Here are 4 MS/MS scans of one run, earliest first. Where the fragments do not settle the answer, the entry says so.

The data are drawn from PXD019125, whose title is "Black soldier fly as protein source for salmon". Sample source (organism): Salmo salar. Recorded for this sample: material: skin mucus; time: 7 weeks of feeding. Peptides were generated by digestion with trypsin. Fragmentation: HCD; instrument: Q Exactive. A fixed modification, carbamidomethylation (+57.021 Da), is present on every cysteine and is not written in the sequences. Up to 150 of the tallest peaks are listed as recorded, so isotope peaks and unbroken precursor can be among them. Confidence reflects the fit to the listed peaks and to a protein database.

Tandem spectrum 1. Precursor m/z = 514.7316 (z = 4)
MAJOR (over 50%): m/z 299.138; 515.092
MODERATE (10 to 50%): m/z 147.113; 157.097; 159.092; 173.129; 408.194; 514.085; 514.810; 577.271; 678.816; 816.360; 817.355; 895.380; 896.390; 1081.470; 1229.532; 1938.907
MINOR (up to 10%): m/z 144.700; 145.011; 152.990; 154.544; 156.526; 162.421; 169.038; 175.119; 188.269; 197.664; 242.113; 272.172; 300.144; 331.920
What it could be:
* YYPSGMKFWEDDKCTK isolated at M+1 (prob. 90%)
Modified residues: only the fixed ones; Order not fixed by the main ion series: Y1-P3, S4-M6, K7-F8, E10-K13, C14-T15
Fragment annotation:
147.113: y1
159.092: immonium W
242.113: int(PSG)
299.138: y7 3+
408.194: y3
678.816: y10 2+
816.360: y13 2+
895.380: y7
896.390: y7 isotope
1081.470: y8

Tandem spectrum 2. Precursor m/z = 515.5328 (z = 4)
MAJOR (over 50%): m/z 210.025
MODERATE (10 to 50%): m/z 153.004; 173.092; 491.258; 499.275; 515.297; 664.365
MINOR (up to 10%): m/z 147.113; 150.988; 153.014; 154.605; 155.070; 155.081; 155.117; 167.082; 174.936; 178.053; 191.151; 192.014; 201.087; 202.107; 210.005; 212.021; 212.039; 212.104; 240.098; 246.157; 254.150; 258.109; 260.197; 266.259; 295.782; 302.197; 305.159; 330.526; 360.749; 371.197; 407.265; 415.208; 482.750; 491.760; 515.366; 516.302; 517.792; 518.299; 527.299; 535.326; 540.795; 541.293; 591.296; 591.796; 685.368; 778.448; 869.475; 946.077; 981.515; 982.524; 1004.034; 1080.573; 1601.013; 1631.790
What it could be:
* AEPNKGVRAEEVLEQFLK isolated at M+2 (prob. 90%)
Modified residues: none; Order not fixed by the main ion series: A1-E2, P3-E11, V12-L13
Fragment annotation:
147.113: y1
173.092: a2
201.087: b2
260.197: y2
407.265: y3
518.299: y4-NH3
535.326: y4
591.296: b11 2+
591.796: b11 2+ isotope
664.365: y5

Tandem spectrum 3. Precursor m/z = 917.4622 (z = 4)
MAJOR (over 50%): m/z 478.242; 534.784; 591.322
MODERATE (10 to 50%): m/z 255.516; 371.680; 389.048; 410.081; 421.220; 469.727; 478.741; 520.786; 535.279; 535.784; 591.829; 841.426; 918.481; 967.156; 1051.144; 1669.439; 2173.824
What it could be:
* SRTPYHVNLLLAGFDETDGPGLYYMDHLSALAK isolated at M+2 (prob. 60%)
Fragment annotation:
371.680: b6 2+
421.220: b7 2+
469.727: b8-NH3 2+
478.242: b8 2+
478.741: b8 2+ isotope
534.784: b9 2+
591.322: b10 2+
591.829: b10 2+ isotope
841.426: b7

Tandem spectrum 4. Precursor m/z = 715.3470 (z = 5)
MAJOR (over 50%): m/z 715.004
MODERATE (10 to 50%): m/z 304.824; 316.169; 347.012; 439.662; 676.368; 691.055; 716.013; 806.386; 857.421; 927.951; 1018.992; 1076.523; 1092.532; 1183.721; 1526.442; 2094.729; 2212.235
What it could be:
* MALIQMSSVEEAVESLIEFHNHDLGDNHHLR isolated at M+1 (prob. 50%)
* MALIQMSSVEEAVESLIEFHN(deam)HDLGDNHHLR (prob. 5%)
Fragment annotation, taking the likeliest candidate:
316.169: b3
676.368: y5
806.386: y13 2+
1018.992: y17-NH3 2+
1076.523: y9